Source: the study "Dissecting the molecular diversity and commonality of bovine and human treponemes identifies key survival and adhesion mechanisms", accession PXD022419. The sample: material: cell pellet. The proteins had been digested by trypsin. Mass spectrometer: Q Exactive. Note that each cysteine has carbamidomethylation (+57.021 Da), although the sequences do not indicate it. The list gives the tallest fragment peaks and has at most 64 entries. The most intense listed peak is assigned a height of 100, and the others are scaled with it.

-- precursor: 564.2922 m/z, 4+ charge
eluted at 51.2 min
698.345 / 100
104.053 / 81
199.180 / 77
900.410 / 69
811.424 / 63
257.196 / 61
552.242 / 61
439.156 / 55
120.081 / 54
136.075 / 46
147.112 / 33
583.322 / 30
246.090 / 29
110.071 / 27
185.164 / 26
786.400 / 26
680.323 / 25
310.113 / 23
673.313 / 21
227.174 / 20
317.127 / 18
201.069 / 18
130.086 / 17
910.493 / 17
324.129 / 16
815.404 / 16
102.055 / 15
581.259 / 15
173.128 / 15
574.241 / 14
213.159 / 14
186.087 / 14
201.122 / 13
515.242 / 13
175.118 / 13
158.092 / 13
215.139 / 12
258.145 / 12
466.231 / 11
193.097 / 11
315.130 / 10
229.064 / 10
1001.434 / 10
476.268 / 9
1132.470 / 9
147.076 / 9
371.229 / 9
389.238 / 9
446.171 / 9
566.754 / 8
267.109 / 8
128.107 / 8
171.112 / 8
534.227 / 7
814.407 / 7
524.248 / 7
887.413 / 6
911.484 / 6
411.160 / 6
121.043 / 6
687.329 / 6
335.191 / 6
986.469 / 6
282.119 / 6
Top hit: MNAEIGTKGDDVLVIN[Deamidated]GHEIK
Match probability: 0.90
Runners-up: none found
Mods: deamidation on N16
Error: +3.8 ppm
Bond coverage: 10 of 20
Matched peaks:
698.345 / 100 y(6)
104.053 / 81 Imm-M
199.180 / 77 ?
900.410 / 69 ?
811.424 / 63 y(7)
257.196 / 61 ?
552.242 / 61 ?
439.156 / 55 N[Deamidated]GHE internal
120.081 / 54 ?
136.075 / 46 ?
147.112 / 33 y(1)
583.322 / 30 y(5)
246.090 / 29 b(2)
110.071 / 27 Imm-H
185.164 / 26 ?
786.400 / 26 ?
680.323 / 25 ?
310.113 / 23 N[Deamidated]GH internal
673.313 / 21 ?
227.174 / 20 ?
317.127 / 18 b(3)
201.069 / 18 ?
130.086 / 17 y(1)-17
910.493 / 17 y(8)
324.129 / 16 GHE internal
815.404 / 16 ?
102.055 / 15 Imm-E
581.259 / 15 ?
173.128 / 15 ?
574.241 / 14 ?
213.159 / 14 ?
186.087 / 14 ?
201.122 / 13 ?
515.242 / 13 ?
175.118 / 13 ?
158.092 / 13 ?
215.139 / 12 ?
258.145 / 12 ?
466.231 / 11 ?
193.097 / 11 ?
315.130 / 10 NAE internal
229.064 / 10 b(2)-17
1001.434 / 10 ?
476.268 / 9 ?
1132.470 / 9 ?
147.076 / 9 ?
371.229 / 9 y(3)-18
389.238 / 9 y(3)
446.171 / 9 b(4)
566.754 / 8 b(11)^2+
267.109 / 8 ?
128.107 / 8 ?
171.112 / 8 ?
534.227 / 7 ?
814.407 / 7 ?
524.248 / 7 ?
887.413 / 6 ?
911.484 / 6 ?
411.160 / 6 ?
121.043 / 6 ?
687.329 / 6 ?
335.191 / 6 ?
986.469 / 6 ?
282.119 / 6 ?